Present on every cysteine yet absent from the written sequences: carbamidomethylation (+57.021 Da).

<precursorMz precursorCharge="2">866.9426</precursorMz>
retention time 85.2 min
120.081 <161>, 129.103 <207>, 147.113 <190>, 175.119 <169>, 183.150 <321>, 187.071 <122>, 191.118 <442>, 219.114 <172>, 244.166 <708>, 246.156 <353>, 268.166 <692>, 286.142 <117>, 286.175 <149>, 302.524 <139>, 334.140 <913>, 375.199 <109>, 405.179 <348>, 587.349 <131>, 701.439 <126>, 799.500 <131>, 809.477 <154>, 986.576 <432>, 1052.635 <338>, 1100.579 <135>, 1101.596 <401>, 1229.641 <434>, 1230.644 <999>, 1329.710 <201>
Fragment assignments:
y1 +R	175.12
y2 +A	246.16
y3 +E	375.20
y5 +VI	587.35
y7 +VI	799.50
y11	1229.64
b2 +AF	219.11
b3 +D	334.14
b4 +A	405.18
a2	191.12
int. DAV	286.14
immonium F	120.08
Candidates:
1) AFDAVEDGEVIVIEAR 0.99
Molecular formula: C76H121N19O27 | Theoretical neutral mass: 1731.8679 Da | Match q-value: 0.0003 | Measured neutral mass: 1731.871 Da

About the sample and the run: The analysed material came from Microbacterium sp. Sample conditions: strain: HG3. Proteins were proteolysed with trypsin. Data acquired on Q Exactive HF.